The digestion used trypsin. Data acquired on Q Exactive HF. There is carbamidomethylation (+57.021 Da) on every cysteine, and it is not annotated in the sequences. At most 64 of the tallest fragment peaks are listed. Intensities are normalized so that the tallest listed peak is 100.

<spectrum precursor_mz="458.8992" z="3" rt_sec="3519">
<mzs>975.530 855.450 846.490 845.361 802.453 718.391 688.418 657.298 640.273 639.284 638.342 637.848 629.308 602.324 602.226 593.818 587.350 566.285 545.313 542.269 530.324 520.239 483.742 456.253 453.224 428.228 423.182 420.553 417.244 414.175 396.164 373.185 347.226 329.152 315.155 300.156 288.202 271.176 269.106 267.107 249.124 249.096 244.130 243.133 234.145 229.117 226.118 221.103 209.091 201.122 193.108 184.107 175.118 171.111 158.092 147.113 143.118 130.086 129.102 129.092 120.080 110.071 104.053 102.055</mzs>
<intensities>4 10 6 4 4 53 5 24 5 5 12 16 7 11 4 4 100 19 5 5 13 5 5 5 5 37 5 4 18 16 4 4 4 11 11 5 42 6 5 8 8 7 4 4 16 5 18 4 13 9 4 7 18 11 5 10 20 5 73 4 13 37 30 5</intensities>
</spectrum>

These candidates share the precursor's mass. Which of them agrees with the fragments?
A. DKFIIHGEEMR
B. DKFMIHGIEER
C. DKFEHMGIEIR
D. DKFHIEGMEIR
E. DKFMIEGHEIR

C

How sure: 0.99
Ions assigned: 175.118 y1, 288.202 y2, 417.244 y3, 530.324 y4, 587.350 y5, 718.391 y6, 855.450 y7, 428.228 y7++, 566.285 y9++, 420.553 y10+++, 244.130 b2, 520.239 b4, 657.298 b5, 329.152 b5++, 845.361 b7, 423.182 b7++, 158.092 y1-NH3, 271.176 y2-NH3, 483.742 y8-H2O++, 226.118 b2-H2O, 373.185 b3-H2O, 639.284 b5-H2O, 640.273 b5-NH3, 414.175 b7-H2O++, 453.224 p-NH3+++, 143.118 int GI-CO, 171.111 int GI, 243.133 int IE, 249.096 int EH-H2O, 267.107 int EH, 269.106 int HM, 300.156 int GIE, 542.269 int KFEH, 102.055 E immonium, 104.053 M immonium, 110.071 H immonium, 120.080 F immonium